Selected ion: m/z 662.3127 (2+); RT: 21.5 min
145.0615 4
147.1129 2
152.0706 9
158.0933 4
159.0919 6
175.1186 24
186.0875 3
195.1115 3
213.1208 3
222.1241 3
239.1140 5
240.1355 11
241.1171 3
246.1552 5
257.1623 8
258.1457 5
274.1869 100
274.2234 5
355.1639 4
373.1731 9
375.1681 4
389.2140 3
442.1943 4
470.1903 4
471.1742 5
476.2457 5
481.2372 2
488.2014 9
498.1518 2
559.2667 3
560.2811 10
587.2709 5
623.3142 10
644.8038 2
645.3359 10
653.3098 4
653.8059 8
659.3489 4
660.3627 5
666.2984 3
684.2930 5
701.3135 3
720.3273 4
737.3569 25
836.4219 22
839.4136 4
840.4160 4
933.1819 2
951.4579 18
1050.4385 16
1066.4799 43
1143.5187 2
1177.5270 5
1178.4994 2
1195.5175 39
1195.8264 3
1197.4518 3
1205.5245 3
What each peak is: y1 175.1186; y2 274.1869; y3 389.2140; y4 476.2457; y5 623.3142; y6 737.3569; y7 836.4219; y8 951.4579; y9 1066.4799; y10 1195.5175; b2 258.1457; b3 373.1731; b4 488.2014; b5 587.2709; b6 701.3135; b9 1050.4385; y1-NH3 158.0933; y2-NH3 257.1623; y6-NH3 720.3273; y10-H2O 1177.5270; y10-NH3 1178.4994; b2-H2O 240.1355; b2-NH3 241.1171; b3-H2O 355.1639; b4-H2O 470.1903; b4-NH3 471.1742; b6-NH3 684.2930; parent-H2O^2+ 653.3098; parent-NH3^2+ 653.8059
Peptide matches:
#1 KEDDVNFSDVR | 99%
Modified residues: none
Error: +0.4 ppm
Explained intensity: 77%
Backbone bonds with an ion: 10 of 10
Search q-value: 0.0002
Order not shown by the fragments: none

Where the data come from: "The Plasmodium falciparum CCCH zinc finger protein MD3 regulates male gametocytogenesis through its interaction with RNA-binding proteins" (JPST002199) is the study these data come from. BioID proximity labelling in gametocytes, streptavidin enrichment of biotinylated proteins, then LC-MS/MS proteomics. Digest: trypsin. Precursor fragmentation: HCD.